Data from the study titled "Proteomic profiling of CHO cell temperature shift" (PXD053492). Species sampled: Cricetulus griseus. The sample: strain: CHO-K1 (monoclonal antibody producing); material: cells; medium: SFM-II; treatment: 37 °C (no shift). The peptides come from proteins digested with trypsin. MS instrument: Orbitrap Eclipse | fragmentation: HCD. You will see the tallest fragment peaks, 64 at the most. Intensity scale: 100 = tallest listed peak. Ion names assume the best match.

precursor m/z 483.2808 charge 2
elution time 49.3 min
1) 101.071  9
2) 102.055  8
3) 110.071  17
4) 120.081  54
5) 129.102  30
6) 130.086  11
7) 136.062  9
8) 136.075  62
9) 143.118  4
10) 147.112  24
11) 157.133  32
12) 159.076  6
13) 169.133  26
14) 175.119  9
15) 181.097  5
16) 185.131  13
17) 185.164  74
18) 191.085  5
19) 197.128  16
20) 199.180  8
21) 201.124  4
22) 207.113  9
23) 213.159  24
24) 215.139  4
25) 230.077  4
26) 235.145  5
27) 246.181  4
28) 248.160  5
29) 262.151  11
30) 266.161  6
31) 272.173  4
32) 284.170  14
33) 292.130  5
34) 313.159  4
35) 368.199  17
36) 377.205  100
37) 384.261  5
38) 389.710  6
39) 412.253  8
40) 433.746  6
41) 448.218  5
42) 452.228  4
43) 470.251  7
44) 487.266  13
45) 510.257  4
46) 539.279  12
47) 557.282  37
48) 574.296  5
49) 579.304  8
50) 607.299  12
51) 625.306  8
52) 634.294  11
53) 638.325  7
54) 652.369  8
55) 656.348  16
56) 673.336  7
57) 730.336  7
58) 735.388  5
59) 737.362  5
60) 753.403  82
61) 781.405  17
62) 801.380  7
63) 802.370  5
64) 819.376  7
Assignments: 147.112 is y_1 +K, 284.170 is y_2 +H, 470.251 is y_3 +W, 557.282 is y_4 +S, 656.348 is y_5 +V, 753.403 is y_6 +P, 377.205 is y_6(2+), 433.746 is y_7(2+) +L, 213.159 is b_2 +VL, 129.102 is y_1-18, 130.086 is y_1-17, 266.161 is y_2-18, 735.388 is y_6-18, 368.199 is y_6-18(2+), 185.164 is a_2, 169.133 is int PV-28, 197.128 is int PV, 607.299 is int PVSWH, 110.071 is Imm-H
Assignment: VLPVSWHK [99%]
Theoretical neutral mass: 964.5494 Da
Share of listed intensity explained: 54%
Backbone bonds with an ion: 7 of 7
Precursor neutral mass: 964.547 Da
Order not fixed by the main ion series: none